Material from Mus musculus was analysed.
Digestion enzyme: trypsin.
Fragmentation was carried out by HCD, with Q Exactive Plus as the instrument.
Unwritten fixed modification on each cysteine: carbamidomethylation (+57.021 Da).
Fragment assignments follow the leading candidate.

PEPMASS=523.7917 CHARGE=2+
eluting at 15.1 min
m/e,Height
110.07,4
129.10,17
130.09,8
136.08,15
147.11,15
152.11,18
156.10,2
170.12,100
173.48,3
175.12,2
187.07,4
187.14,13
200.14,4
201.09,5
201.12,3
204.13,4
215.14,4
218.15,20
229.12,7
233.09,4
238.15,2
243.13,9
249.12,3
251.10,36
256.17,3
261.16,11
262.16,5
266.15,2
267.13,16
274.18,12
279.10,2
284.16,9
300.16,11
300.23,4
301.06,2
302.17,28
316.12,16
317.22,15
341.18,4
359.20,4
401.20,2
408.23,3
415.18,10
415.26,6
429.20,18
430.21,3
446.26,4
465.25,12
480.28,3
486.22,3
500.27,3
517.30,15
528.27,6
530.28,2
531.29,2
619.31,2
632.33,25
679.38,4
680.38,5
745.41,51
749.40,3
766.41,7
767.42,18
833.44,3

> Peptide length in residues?
Residue count: 9.

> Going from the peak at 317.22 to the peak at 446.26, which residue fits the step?
Observed 129.04, residue mass 129.04, matched to glutamate (E).

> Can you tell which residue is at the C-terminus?
K (lysine).

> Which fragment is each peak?
147.11 = y1, 218.15 = y2, 317.22 = y3, 446.26 = y4, 517.30 = y5, 632.33 = y6, 745.41 = y7, 480.28 = y8^2, 302.17 = b2, 415.26 = b3, 530.28 = b4, 129.10 = y1-H2O, 130.09 = y1-NH3, 200.14 = y2-H2O, 201.12 = y2-NH3, 500.27 = y5-NH3, 284.16 = b2-H2O, 274.18 = a2, 300.16 = int. LDA, 316.12 = int. DAE, 415.18 = int. DAEV, 429.20 = int. LDAE

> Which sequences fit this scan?
- SK[hydroxyisobutyryl]LDAEVAK (confidence 90%)

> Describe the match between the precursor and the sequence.
The m/z should be 523.7900 in theory, so the error is +3.2 ppm.